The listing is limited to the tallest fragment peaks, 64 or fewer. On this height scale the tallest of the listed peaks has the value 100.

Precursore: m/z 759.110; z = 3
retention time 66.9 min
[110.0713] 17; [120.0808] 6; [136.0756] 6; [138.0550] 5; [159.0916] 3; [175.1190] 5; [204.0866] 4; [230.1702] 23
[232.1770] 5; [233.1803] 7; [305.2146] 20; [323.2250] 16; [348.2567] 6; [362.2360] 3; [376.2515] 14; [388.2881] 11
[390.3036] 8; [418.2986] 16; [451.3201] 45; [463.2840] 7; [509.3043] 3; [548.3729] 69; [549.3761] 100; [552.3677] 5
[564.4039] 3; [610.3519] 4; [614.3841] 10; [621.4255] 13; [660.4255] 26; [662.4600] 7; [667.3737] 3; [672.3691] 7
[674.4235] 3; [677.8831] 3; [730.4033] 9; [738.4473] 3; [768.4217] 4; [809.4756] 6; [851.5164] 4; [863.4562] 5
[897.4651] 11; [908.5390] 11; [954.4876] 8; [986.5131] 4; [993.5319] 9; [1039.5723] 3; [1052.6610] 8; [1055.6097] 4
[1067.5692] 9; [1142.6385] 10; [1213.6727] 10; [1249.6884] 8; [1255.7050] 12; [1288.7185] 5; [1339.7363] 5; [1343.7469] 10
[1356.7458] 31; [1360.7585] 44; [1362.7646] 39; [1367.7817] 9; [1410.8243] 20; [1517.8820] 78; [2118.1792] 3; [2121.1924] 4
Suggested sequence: (tmtpro)-LK(tmtpro)SDWEVQETK(tmtpro) (confidence 0.90)
Mods: a TMTpro tag on the N-terminus, a TMTpro tag on K2 and a TMTpro tag on K11; Elemental formula: C84[13C]21H170N18[15N]6O30; Explained intensity: 15%
Ions assigned: W immonium = 159.09, tag ion = 305.21, a1 = 390.30, b1 = 418.30, y1 = 451.32, y2 = 552.37, y4 = 809.48, y5 = 908.54, b4 = 1052.66, b6 = 1367.78

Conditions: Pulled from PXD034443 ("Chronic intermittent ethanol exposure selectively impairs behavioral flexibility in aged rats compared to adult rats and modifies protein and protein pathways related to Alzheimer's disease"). The specimen is from Rattus norvegicus. The enzyme used for digestion was trypsin. Spectrometer: Q Exactive HF.